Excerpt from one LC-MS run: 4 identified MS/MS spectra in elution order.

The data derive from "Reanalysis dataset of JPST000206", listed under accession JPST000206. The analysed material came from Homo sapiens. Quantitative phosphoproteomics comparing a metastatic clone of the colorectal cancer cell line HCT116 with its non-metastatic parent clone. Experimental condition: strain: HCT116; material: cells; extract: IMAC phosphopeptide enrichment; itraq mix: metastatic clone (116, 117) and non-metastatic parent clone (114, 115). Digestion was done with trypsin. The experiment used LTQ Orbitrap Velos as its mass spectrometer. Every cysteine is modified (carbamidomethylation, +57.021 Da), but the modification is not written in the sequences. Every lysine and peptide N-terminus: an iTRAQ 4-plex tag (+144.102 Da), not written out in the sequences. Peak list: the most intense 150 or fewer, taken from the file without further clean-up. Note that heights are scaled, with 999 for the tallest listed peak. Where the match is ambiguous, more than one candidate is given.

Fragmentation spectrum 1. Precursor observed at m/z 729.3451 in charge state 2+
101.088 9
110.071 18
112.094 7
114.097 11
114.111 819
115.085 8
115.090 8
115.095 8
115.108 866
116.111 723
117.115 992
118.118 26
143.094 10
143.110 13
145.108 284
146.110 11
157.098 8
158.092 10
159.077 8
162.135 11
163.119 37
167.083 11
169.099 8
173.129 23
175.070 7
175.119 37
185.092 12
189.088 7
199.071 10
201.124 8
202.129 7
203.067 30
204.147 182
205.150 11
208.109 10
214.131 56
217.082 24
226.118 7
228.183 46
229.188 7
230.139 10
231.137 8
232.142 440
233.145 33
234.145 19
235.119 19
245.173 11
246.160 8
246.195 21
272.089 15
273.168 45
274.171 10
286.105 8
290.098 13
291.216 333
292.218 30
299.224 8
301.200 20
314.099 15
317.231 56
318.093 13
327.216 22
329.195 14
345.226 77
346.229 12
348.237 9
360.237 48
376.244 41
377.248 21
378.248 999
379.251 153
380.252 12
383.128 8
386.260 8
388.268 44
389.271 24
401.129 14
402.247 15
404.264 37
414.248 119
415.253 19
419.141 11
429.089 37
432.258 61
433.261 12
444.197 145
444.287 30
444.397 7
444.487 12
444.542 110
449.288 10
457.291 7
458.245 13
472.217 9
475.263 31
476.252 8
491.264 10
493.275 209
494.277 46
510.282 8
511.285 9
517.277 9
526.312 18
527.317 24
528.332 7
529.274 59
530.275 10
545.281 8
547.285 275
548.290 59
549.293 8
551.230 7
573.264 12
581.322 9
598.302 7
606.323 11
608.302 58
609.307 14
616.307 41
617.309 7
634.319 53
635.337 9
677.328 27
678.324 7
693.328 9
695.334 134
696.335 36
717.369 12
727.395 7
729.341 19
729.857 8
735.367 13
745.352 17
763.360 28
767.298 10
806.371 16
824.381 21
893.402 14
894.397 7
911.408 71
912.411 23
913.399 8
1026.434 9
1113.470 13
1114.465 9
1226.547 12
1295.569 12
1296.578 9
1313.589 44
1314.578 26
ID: SLSDSESDDSK (firm, 99%)
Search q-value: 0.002
Measured neutral mass: 1456.676 Da
Assigned peaks: y1 at 291.216 | y2 at 378.248 | y3 at 493.275 | y4 at 608.302 | y5 at 695.334 | y6 at 824.381 | y7 at 911.408 | y8 at 1026.434 | y9 at 1113.470 | y10 at 1226.547 | b1 at 232.142 | b2 at 345.226 | b3 at 432.258 | b4 at 547.285 | b5 at 634.319 | b6 at 763.360 | y2-H2O at 360.237 | y3-H2O at 475.263 | y3-NH3 at 476.252 | y5-H2O at 677.328 | y6-H2O at 806.371 | y7-H2O at 893.402 | b2-H2O at 327.216 | b3-H2O at 414.248 | b4-H2O at 529.274 | b5-H2O at 616.307 | b6-H2O at 745.352 | a1 at 204.147 | a2 at 317.231 | a3 at 404.264 | a5 at 606.323 | a6 at 735.367 | prec++ at 729.341 | internal-LS-CO at 173.129 | internal-SD-CO at 175.070 | internal-SE-CO at 189.088 | internal-SE-H2O at 199.071 | internal-LS at 201.124 | internal-SD at 203.067 | internal-SE at 217.082 | internal-SDS-H2O at 272.089 | internal-SDS at 290.098 | internal-SDD at 318.093 | internal-SDSE at 419.141 | whole tag at 145.108 | reporter ion at 114.111 | reporter ion at 115.108 | reporter ion at 116.111 | reporter ion at 117.115 | reporter ion M+1 at 118.118 | whole tag M+1 at 146.110 | a1 M+1 at 205.150 | b1 M+1 at 233.145 | y1 M+1 at 292.218 | b2 M+1 at 346.229 | y2 M+1 at 379.251 | y2 M+2 at 380.252 | b3-H2O M+1 at 415.253 | b3 M+1 at 433.261 | y3 M+1 at 494.277 | b4-H2O M+1 at 530.275 | b4 M+1 at 548.290 | b4 M+2 at 549.293 | y4 M+1 at 609.307 | b5-H2O M+1 at 617.309 | y5-H2O M+1 at 678.324 | y5 M+1 at 696.335 | y7-H2O M+1 at 894.397 | y7 M+1 at 912.411 | y7 M+2 at 913.399 | y9 M+1 at 1114.465

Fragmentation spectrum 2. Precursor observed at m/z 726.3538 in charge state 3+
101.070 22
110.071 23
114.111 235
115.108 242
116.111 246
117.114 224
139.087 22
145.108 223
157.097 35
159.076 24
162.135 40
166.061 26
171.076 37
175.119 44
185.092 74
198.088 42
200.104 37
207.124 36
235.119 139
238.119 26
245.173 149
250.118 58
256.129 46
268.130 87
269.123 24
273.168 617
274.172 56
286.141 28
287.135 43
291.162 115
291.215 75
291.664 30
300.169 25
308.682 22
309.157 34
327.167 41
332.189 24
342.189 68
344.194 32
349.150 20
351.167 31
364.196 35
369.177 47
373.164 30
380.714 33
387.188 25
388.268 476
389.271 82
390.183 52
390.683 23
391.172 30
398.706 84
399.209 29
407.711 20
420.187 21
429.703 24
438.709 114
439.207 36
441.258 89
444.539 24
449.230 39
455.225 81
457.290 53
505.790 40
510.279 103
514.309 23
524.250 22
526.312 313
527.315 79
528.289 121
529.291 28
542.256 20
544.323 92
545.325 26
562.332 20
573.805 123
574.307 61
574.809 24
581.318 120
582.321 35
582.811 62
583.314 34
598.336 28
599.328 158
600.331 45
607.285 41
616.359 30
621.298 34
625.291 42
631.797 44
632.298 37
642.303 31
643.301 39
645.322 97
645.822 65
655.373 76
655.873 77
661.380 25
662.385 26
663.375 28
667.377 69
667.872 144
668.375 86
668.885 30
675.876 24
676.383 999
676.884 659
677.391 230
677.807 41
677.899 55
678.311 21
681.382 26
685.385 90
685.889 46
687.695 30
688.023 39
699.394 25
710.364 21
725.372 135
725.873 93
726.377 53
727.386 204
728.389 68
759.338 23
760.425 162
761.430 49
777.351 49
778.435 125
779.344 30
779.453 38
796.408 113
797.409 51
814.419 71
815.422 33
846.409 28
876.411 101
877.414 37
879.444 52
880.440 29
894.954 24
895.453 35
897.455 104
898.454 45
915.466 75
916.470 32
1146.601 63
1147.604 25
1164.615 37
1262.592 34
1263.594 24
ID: QPASAQSTPSTTPHSS[+79.9663]PK (good, 95%); QPASAQSTPSTTPHS[+79.9663]SPK (speculative, 5%)
The site of the modification is ambiguous.
Measured neutral mass: 2176.040 Da
Assigned peaks (top candidate): y1 at 291.215 | y2 at 388.268 | y4 at 642.303 | y5++ at 390.183 | y6 at 876.411 | y6++ at 438.709 | y10 at 1262.592 | y10++ at 631.797 | b1 at 273.168 | b3 at 441.258 | b4 at 528.289 | b5 at 599.328 | b7 at 814.419 | b8 at 915.466 | y3-H3PO4 at 457.290 | y4-H3PO4 at 544.323 | y5-H3PO4 at 681.382 | y6-H3PO4 at 778.435 | y6-H2O++ at 429.703 | y10-H3PO4 at 1164.615 | y10-H3PO4++ at 582.811 | b4-H2O at 510.279 | b5-H2O at 581.318 | b6-NH3 at 710.364 | b7-H2O at 796.408 | b8-H2O at 897.455 | b16-H3PO4++ at 846.409 | a1 at 245.173 | internal-PS-CO at 157.097 | internal-AS at 159.076 | internal-PS at 185.092 | internal-AQ at 200.104 | internal-PH-CO at 207.124 | internal-PH at 235.119 | internal-PAS-H2O at 238.119 | internal-PAS at 256.129 | internal-STP-H2O at 268.130 | internal-SAQ-H2O at 269.123 | internal-STP at 286.141 | internal-SAQ at 287.135 | internal-PASA at 327.167 | internal-TPST at 387.188 | internal-PASAQ at 455.225 | internal-PASAQS at 542.256 | internal-PSTTPH at 621.298 | immonium Q at 101.070 | immonium H at 110.071 | whole tag at 145.108 | reporter ion at 114.111 | reporter ion at 115.108 | reporter ion at 116.111 | reporter ion at 117.114 | b1 M+1 at 274.172 | y2 M+1 at 389.271 | y5++ M+1 at 390.683 | y6++ M+1 at 439.207 | b4 M+1 at 529.291 | y4-H3PO4 M+1 at 545.325 | b5-H2O M+1 at 582.321 | y10-H3PO4++ M+1 at 583.314 | b5 M+1 at 600.331 | y10++ M+1 at 632.298 | b7-H2O M+1 at 797.409 | b7 M+1 at 815.422 | y6 M+1 at 877.414 | b8-H2O M+1 at 898.454 | b8 M+1 at 916.470 | y10 M+1 at 1263.594

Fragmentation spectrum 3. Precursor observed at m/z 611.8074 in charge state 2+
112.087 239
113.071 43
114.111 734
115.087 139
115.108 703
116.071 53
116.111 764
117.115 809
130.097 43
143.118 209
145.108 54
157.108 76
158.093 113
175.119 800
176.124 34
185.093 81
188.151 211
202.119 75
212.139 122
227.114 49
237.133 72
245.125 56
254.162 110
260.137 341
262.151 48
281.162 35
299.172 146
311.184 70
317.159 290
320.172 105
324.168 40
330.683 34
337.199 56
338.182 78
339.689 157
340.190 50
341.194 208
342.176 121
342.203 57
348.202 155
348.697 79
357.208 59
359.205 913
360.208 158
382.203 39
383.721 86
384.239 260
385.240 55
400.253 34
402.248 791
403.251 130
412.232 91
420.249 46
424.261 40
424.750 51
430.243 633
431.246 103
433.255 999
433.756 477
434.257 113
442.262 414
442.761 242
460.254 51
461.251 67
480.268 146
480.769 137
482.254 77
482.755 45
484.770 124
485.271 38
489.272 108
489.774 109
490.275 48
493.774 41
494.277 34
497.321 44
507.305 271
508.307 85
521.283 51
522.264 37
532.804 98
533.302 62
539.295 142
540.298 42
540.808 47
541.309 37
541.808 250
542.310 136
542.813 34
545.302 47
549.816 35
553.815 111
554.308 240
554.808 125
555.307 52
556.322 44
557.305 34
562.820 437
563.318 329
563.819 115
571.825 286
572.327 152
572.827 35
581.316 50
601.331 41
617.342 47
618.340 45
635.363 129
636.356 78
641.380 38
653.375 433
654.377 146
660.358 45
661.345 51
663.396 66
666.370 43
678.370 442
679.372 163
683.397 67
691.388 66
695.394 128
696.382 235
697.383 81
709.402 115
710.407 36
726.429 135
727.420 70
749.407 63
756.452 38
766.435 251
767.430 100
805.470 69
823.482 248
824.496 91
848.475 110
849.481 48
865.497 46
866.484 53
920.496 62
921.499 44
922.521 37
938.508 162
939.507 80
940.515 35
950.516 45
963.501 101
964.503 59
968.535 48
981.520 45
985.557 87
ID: DGLPRT[+79.9663]PSR (firm, 99%)
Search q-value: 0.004
Measured neutral mass: 1221.600 Da
Assigned peaks: y1 at 175.119 | y2 at 262.151 | y3 at 359.205 | b1 at 260.137 | b2 at 317.159 | b3 at 430.243 | b5 at 683.397 | b5++ at 342.203 | y1-H2O at 157.108 | y1-NH3 at 158.093 | y2-NH3 at 245.125 | y3-H2O at 341.194 | y3-NH3 at 342.176 | y6-H3PO4 at 695.394 | y6-H3PO4++ at 348.202 | y8-H3PO4 at 865.497 | y8-H3PO4++ at 433.255 | b3-H2O at 412.232 | b5-NH3 at 666.370 | b6-H3PO4 at 766.435 | b6-H3PO4++ at 383.721 | b8-H3PO4 at 950.516 | a3 at 402.248 | prec-H3PO4++ at 562.820 | internal-PS at 185.093 | internal-PR at 254.162 | internal-GLPR at 424.261 | immonium R-NH3 at 112.087 | whole tag at 145.108 | reporter ion at 114.111 | reporter ion at 115.108 | reporter ion at 116.111 | reporter ion at 117.115 | y1 M+1 at 176.124 | y6-H3PO4++ M+1 at 348.697 | y3 M+1 at 360.208 | a3 M+1 at 403.251 | b3 M+1 at 431.246 | y8-H3PO4++ M+1 at 433.756 | y8-H3PO4++ M+2 at 434.257 | prec-H3PO4++ M+1 at 563.318 | prec-H3PO4++ M+2 at 563.819 | b6-H3PO4 M+1 at 767.430

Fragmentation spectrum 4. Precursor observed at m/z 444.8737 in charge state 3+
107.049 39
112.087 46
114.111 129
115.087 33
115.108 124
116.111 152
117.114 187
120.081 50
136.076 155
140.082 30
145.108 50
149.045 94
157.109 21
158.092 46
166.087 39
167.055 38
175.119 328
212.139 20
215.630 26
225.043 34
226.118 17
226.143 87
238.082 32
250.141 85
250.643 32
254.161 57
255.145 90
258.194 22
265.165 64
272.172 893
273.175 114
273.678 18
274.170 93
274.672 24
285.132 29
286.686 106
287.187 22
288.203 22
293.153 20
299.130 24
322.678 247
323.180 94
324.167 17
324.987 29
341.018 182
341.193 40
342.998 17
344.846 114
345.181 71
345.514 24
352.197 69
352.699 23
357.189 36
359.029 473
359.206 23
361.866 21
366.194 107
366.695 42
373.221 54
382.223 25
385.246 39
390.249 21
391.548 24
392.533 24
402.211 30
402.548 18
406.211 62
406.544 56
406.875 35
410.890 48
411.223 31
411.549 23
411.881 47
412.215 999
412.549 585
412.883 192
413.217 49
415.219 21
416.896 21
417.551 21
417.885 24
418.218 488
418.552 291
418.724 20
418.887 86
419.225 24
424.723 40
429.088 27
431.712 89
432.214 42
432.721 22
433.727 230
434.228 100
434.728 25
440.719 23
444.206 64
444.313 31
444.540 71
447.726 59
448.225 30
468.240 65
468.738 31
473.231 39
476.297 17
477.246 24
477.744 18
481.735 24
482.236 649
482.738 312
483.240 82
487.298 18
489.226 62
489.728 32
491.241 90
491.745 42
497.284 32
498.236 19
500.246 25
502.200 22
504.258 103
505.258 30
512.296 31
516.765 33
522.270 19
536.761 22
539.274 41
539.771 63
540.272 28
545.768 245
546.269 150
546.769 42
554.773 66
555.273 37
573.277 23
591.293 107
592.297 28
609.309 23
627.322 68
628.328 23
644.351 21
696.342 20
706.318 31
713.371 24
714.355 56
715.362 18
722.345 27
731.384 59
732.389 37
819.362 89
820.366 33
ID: IDRDSYS[+79.9663]PR (firm, 99%)
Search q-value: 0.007
Measured neutral mass: 1331.599 Da
Assigned peaks: y1 at 175.119 | y2 at 272.172 | b1 at 258.194 | b2 at 373.221 | b3++ at 265.165 | b4 at 644.351 | b4++ at 322.678 | b5 at 731.384 | b5++ at 366.194 | b6++ at 447.726 | y1-H2O at 157.109 | y1-NH3 at 158.092 | y2-H2O at 254.161 | y2-NH3 at 255.145 | y3-H3PO4 at 341.193 | y4-H3PO4 at 504.258 | y5-H3PO4 at 591.293 | y6-H3PO4 at 706.318 | y7-H3PO4++ at 431.712 | y8-H3PO4++ at 489.226 | b3-NH3 at 512.296 | b4-NH3 at 627.322 | b5-H2O at 713.371 | b5-NH3 at 714.355 | b5-H2O++ at 357.189 | b7-H3PO4++ at 482.236 | prec-H3PO4+++ at 412.215 | immonium R-NH3 at 112.087 | immonium Y at 136.076 | whole tag at 145.108 | reporter ion at 114.111 | reporter ion at 115.108 | reporter ion at 116.111 | reporter ion at 117.114 | y2 M+1 at 273.175 | b4++ M+1 at 323.180 | b5++ M+1 at 366.695 | prec-H3PO4+++ M+1 at 412.549 | prec-H3PO4+++ M+2 at 412.883 | prec-H3PO4+++ M+3 at 413.217 | y7-H3PO4++ M+1 at 432.214 | y7-H3PO4++ M+2 at 432.721 | b6++ M+1 at 448.225 | b7-H3PO4++ M+1 at 482.738 | b7-H3PO4++ M+2 at 483.240 | y8-H3PO4++ M+1 at 489.728 | y4-H3PO4 M+1 at 505.258 | y5-H3PO4 M+1 at 592.297 | b4-NH3 M+1 at 628.328 | b5-NH3 M+1 at 715.362 | b5 M+1 at 732.389